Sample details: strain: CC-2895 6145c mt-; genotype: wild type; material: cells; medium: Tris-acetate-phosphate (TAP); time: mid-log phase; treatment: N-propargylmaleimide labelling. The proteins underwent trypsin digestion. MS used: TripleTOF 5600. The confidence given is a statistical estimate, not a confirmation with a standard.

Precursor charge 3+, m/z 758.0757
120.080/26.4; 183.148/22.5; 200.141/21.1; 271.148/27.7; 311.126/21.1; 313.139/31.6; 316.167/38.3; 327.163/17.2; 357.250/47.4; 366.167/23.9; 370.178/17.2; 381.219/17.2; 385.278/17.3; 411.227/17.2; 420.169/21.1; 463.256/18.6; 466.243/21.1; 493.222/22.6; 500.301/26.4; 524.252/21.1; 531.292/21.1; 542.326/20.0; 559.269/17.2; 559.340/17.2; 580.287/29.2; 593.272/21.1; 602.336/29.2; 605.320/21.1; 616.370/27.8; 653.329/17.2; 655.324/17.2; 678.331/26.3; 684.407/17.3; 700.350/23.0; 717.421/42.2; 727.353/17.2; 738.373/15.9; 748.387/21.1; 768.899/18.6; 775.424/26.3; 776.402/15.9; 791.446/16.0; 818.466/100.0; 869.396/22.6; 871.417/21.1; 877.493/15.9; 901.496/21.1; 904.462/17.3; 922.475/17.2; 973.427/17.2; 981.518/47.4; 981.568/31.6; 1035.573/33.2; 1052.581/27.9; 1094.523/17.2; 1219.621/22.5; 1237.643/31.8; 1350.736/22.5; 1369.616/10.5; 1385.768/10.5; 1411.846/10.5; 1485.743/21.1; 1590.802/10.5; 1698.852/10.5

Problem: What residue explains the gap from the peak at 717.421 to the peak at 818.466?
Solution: Gap: 101.045 | Match: threonine (T) | Residue mass: 101.048

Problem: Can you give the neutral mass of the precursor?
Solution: The neutral mass is 2271.205 Da, from (m/z − 1.00728) × 3.

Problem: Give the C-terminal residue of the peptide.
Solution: Lysine [K].

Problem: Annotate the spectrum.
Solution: y3 +PLK at 357.250; y5 +TT at 559.340; y6 +G at 616.370; y7 +T at 717.421; y8 +T at 818.466; y9 +Y at 981.518; y10 +A at 1052.581; y12 +GQ at 1237.643; y13 +I at 1350.736; b3 +LAM at 316.167; b8 at 775.424; b9 +F at 922.475; b10 +I at 1035.573; y5-NH3 at 542.326; y12-H2O at 1219.621; y15-H2O 2+ at 768.899; b9-H2O at 904.462; internal-YTT at 366.167; imm. F at 120.080

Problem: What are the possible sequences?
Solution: {"LAMLAFAGFIGQAYTTGTTPLK": "99%"}

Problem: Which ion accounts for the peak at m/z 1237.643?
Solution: m/z 1237.643 is y12: the last 12 residues (GQAYTTGTTPLK), charge 1+.

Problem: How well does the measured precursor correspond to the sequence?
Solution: The theoretical value, m/z 758.0731, yields a relative error of +3.5 ppm.

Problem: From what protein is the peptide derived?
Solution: Chlorophyll a-b binding protein, chloroplastic (LhcI-1, Q75VZ0), residues 221 to 242 (shared; other genes: 1).